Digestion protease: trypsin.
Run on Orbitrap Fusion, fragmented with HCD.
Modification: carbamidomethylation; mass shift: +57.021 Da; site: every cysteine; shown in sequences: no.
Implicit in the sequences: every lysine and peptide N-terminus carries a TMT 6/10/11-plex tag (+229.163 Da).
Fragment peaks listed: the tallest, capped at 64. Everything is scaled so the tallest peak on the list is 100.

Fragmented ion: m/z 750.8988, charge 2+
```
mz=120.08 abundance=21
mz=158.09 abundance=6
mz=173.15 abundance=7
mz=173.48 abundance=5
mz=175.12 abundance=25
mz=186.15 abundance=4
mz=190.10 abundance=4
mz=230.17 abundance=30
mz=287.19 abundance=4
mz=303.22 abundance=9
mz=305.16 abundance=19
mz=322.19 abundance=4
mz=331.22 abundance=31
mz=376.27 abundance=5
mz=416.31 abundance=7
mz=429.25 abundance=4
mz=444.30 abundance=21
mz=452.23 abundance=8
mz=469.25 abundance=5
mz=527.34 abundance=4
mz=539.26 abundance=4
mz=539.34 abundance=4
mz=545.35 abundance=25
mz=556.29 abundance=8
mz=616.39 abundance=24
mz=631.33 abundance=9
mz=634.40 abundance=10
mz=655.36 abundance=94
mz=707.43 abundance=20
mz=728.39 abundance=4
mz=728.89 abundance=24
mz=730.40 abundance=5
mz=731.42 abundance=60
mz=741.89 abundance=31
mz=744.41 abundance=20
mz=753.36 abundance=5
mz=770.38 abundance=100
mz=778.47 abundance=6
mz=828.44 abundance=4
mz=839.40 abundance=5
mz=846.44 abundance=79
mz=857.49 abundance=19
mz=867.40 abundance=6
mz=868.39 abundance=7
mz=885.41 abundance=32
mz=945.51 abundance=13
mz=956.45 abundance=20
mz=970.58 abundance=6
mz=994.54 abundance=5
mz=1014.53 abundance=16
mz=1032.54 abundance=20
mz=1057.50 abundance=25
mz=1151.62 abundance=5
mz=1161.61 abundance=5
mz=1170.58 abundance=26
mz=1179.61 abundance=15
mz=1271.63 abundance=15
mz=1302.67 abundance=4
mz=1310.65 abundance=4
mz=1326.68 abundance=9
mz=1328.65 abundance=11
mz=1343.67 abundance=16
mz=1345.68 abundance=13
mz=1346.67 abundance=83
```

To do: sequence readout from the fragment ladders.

For precursor m/z 750.8988 and charge 2+: neutral mass 1499.783 Da.

The y series goes from the C-terminus, and its starting value is water plus a proton (19.018):
y1 175.12: +156.10 = R
y2 322.19: +147.07 = F
y3 469.25: +147.06 = F
y4 556.29: +87.04 = S
y5 655.36: +99.07 = V
y6 770.38: +115.02 = D
y7 885.41: +115.03 = a gap consistent with D
y8 956.45: +71.04 = A
y9 1057.50: +101.05 = T
y10 1170.58: +113.08 = L/I
What is left from the last y ion to MH+: 330.21 = T with the terminal +229.16

b series from the N-terminal end, starting value H+ (1.007):
b1 331.22: +330.21 = T with the terminal +229.16
b2 444.30: +113.08 = L/I
b3 545.35: +101.05 = T
b4 616.39: +71.04 = A
b5 731.42: +115.03 = a gap consistent with D
b6 846.44: +115.02 = D
b7 945.51: +99.07 = V
b8 1032.54: +87.03 = S
b9 1179.61: +147.07 = F
b10 1326.68: +147.07 = F
From the last b ion to the whole peptide (MH+, less water): 156.10 = R

Sequence with mass gaps: TLTA<gap 115.03>DVSFFR. I and L are not distinguished.

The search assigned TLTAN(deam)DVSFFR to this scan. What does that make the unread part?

115.03 = N(deam) (calculated 115.027)
Its calculated mass is 1499.782 Da, and the precursor gives 1499.783.

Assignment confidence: 99%
Fragment matches: 120.08 [imm. F]; 158.09 [y1-17]; 175.12 [y1]; 230.17 [tag ion]; 303.22 [a1]; 305.16 [y2-17]; 322.19 [y2]; 331.22 [b1]; 416.31 [a2]; 444.30 [b2]; 452.23 [y3-17]; 469.25 [y3]; 527.34 [b3-18]; 539.26 [y4-17]; 545.35 [b3]; 556.29 [y4]; 616.39 [b4]; 655.36 [y5]; 731.42 [b5]; 741.89 [parent-18(2+)]; 753.36 [y6-17]; 770.38 [y6]; 846.44 [b6]; 867.40 [y7-18]; 868.39 [y7-17]; 885.41 [y7]; 945.51 [b7]; 956.45 [y8]; 1014.53 [b8-18]; 1032.54 [b8]; 1057.50 [y9]; 1151.62 [a9]; 1170.58 [y10]; 1179.61 [b9]; 1326.68 [b10]